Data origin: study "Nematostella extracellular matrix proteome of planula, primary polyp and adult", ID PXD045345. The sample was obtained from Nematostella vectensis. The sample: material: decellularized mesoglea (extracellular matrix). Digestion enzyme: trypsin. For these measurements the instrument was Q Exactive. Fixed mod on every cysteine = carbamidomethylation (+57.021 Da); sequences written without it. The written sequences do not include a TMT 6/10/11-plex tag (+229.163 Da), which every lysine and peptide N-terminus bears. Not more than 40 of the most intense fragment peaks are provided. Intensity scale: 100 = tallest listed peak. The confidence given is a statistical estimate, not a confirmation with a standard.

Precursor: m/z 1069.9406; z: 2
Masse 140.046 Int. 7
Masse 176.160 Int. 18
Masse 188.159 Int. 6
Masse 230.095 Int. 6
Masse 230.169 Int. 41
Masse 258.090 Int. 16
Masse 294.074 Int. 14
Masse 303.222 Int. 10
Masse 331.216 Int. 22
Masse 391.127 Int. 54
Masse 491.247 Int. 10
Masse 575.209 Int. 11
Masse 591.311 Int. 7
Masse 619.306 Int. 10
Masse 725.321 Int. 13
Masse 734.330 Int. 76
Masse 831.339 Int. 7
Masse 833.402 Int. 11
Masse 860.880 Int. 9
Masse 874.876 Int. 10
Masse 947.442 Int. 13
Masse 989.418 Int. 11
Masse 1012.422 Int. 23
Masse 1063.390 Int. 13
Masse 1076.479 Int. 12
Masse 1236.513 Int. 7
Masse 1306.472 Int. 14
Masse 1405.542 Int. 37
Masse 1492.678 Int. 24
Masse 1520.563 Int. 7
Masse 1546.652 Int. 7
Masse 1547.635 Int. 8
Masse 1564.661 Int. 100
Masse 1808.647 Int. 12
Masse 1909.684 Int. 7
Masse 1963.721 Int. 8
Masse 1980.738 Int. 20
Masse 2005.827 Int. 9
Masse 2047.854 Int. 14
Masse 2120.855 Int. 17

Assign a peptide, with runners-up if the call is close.
TCQDVNECGRDPSPCD [0.99]

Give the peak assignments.
mz,ion
294.074,y2
391.127,y3
575.209,y5
1063.390,y9
1306.472,y11
1405.542,y12
1520.563,y13
1808.647,y15
331.216,b1
491.247,b2
619.306,b3
734.330,b4
833.402,b5
947.442,b6
1076.479,b7
1236.513,b8
725.321,b10²⁺
1564.661,b11
874.876,b13²⁺
2005.827,b15
1546.652,b11-H2O
1547.635,b11-NH3
303.222,a1
591.311,a3
230.095,int(PC-CO)
258.090,int(PC)
230.169,tag ion

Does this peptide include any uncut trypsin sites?
1, on the C-terminal side of R10.

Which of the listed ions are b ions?
b1, b2, b3, b4, b5, b6, b7, b8, b10, b11, b13 and b15.

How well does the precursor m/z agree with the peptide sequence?
The error is 0.0 ppm, given a calculated m/z of 1069.9406.

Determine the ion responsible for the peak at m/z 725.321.
The peak at m/z 725.321 is b10²⁺: the first 10 residues (TCQDVNECGR), charge 2+.